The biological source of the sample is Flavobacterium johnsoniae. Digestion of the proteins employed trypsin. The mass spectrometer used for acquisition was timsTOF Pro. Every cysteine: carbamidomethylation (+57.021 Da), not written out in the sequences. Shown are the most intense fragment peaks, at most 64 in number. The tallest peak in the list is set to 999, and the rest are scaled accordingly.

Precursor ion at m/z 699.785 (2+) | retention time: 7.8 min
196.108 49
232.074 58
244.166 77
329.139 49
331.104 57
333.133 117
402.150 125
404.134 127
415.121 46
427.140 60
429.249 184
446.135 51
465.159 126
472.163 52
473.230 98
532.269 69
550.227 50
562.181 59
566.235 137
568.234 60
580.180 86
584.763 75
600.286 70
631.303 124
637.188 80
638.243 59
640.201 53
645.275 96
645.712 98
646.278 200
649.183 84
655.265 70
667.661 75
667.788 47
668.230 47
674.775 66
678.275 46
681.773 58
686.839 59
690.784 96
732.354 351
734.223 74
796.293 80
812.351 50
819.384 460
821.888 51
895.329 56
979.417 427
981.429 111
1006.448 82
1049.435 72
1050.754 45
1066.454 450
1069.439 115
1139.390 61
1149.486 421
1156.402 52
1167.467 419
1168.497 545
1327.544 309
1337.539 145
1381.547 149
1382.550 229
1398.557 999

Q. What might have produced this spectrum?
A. ACTSCSTSDGGAPK, 0.99

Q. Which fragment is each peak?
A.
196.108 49 unknown
232.074 58 b2
244.166 77 y2
329.139 49 unknown
331.104 57 unknown
333.133 117 unknown
402.150 125 b4-H2O
404.134 127 unknown
415.121 46 unknown
427.140 60 unknown
429.249 184 y5
446.135 51 unknown
465.159 126 unknown
472.163 52 unknown
473.230 98 unknown
532.269 69 unknown
550.227 50 unknown
562.181 59 b5-H2O
566.235 137 unknown
568.234 60 unknown
580.180 86 b5
584.763 75 unknown
600.286 70 unknown
631.303 124 y7
637.188 80 unknown
638.243 59 unknown
640.201 53 unknown
645.275 96 unknown
645.712 98 unknown
646.278 200 unknown
649.183 84 unknown
655.265 70 y13-H2O(2+)
667.661 75 unknown
667.788 47 unknown
668.230 47 unknown
674.775 66 unknown
678.275 46 unknown
681.773 58 unknown
686.839 59 unknown
690.784 96 precursor-H2O(2+)
732.354 351 y8
734.223 74 unknown
796.293 80 unknown
812.351 50 unknown
819.384 460 y9
821.888 51 unknown
895.329 56 unknown
979.417 427 y10
981.429 111 unknown
1006.448 82 unknown
1049.435 72 y11-NH3
1050.754 45 unknown
1066.454 450 y11
1069.439 115 unknown
1139.390 61 unknown
1149.486 421 y12-H2O
1156.402 52 unknown
1167.467 419 unknown
1168.497 545 unknown
1327.544 309 y13
1337.539 145 unknown
1381.547 149 unknown
1382.550 229 unknown
1398.557 999 precursor

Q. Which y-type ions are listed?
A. y2, y5, y7, y8, y9, y10, y11 and y13.